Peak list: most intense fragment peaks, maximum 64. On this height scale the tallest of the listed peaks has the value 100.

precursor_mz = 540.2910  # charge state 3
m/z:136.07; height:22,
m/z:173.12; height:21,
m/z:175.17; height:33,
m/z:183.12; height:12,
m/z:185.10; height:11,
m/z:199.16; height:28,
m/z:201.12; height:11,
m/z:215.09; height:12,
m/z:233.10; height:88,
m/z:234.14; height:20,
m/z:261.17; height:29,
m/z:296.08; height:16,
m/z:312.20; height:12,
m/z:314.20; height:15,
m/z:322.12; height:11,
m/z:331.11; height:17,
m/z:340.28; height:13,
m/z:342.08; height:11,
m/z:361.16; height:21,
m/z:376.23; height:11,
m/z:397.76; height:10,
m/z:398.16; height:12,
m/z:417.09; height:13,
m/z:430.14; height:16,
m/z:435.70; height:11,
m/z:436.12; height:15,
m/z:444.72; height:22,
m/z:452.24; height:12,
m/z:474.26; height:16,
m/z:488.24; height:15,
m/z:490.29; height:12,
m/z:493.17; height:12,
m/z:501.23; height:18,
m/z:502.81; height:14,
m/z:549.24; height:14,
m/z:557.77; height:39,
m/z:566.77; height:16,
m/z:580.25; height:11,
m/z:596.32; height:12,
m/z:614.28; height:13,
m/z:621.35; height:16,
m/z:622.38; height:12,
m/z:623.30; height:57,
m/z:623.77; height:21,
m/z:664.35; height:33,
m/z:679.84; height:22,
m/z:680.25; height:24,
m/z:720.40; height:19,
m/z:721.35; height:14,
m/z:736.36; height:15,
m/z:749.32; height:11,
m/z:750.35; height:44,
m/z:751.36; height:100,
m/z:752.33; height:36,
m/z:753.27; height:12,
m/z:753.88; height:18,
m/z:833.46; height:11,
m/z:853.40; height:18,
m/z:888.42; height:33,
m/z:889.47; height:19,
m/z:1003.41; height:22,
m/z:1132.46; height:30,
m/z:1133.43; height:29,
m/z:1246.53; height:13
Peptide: IFIIEDHSYAVGVR (confidence 99%)
Molecular formula: C75H115N19O21; Precursor mass error: -0.2 ppm; Matched intensity: 52%; Cleavages seen: 12 of 13; From protein: Uncharacterized protein (Tery_1678, Q114X5); Residues the ladder does not order: G12-V13
Ions assigned: 136.07 is immonium Y | 175.17 is y1 | 233.10 is a2 | 261.17 is b2 | 331.11 is y3 | 376.23 is y7 2+ | 430.14 is y4 | 435.70 is y8-H2O 2+ | 444.72 is y8 2+ | 501.23 is y5 | 557.77 is y10-H2O 2+ | 566.77 is y10 2+ | 614.28 is y11-H2O 2+ | 623.30 is y11 2+ | 664.35 is y6 | 679.84 is y12 2+ | 751.36 is y7 | 752.33 is y7 M+1 | 753.88 is y13 2+ | 888.42 is y8 | 889.47 is y8 M+1 | 1003.41 is y9 | 1132.46 is y10

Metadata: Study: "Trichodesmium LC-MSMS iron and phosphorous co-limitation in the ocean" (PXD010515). The origin of the sample is Trichodesmium erythraeum IMS101. Conditions of this sample: strain: IMS101. Peptides were generated by digestion with trypsin. Instrument used: Orbitrap Fusion. Fragment tolerance: 0.5 m/z.